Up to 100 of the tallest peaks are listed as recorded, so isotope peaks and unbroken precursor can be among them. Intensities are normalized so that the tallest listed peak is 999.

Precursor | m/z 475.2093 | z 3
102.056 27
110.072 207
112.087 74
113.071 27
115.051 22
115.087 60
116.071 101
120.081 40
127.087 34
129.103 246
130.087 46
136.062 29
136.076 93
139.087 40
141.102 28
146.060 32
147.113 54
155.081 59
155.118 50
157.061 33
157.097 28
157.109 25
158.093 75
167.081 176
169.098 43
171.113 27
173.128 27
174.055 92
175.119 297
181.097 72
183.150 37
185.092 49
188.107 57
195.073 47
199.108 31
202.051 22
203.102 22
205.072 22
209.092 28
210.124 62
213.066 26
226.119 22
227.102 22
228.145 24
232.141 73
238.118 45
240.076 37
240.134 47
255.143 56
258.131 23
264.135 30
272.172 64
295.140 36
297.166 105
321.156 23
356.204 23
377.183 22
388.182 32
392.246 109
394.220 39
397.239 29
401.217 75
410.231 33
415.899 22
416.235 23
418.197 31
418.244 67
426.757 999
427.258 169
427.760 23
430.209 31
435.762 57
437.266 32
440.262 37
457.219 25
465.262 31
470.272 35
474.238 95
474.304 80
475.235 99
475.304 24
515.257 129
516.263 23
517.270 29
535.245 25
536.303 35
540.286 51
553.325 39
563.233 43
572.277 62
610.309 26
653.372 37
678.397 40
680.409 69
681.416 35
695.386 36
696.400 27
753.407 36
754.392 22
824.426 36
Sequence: FNAPDEENM(ox)VNK 60%
Precursor neutral mass: 1422.606 Da
Fragment annotation:
- imm. E, 102.056
- imm. F, 120.081
- y(1)-H2O, 129.103
- y(1)-NH3, 130.087
- y(1), 147.113
- b(4), 430.209

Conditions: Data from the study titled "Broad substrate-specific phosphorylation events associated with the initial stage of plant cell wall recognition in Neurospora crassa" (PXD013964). The sample derives from Neurospora crassa. Protease: trypsin. Instrument for these spectra: Q Exactive.